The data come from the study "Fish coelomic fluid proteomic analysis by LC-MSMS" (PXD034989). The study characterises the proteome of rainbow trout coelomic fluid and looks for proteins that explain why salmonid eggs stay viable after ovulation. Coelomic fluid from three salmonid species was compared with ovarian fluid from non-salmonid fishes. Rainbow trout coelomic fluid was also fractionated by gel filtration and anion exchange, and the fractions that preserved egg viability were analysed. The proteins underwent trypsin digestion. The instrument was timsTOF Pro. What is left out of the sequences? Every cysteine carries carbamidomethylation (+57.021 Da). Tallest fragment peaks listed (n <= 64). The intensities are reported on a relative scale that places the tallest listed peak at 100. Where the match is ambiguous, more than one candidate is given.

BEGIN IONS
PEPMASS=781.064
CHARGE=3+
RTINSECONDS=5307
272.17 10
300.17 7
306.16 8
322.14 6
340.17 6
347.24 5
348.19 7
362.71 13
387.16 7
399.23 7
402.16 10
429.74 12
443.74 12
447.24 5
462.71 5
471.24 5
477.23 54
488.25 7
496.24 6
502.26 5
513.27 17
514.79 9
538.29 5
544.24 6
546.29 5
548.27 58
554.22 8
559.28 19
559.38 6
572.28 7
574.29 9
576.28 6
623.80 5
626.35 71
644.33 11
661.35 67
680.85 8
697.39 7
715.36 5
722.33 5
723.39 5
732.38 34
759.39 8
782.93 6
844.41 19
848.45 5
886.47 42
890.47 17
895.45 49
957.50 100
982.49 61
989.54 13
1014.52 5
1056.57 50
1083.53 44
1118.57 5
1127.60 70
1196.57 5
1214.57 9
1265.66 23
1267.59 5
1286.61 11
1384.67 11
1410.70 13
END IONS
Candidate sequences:
- LPSLTNPYAVAMTSYALASENK [99%]
Modifications: none
Calculated mass: 2340.1671 Da
Bonds covered: 13 of 21
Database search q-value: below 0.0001
From protein: Complement C3-like (LOC116064053, A0A8D0AA77)
Observed mass: 2340.170 Da
Residues whose order the peaks leave open: L1-N6, S19-K22
Annotated peaks:
  477.23 y4
  548.27 y5
  661.35 y6
  732.38 y7
  895.45 y8
  982.49 y9
  1083.53 y10
  1214.57 y11
  1384.67 y13
  626.35 b6
  723.39 b7
  886.47 b8
  957.50 b9
  1056.57 b10
  1127.60 b11
  644.33 y6-NH3
  715.36 y7-NH3
  1196.57 y11-H2O
  1267.59 y12-H2O
  322.14 internal SYA
  348.19 internal YAL
  402.16 internal ASEN
  502.26 internal PYAVA
  513.27 internal PSLTN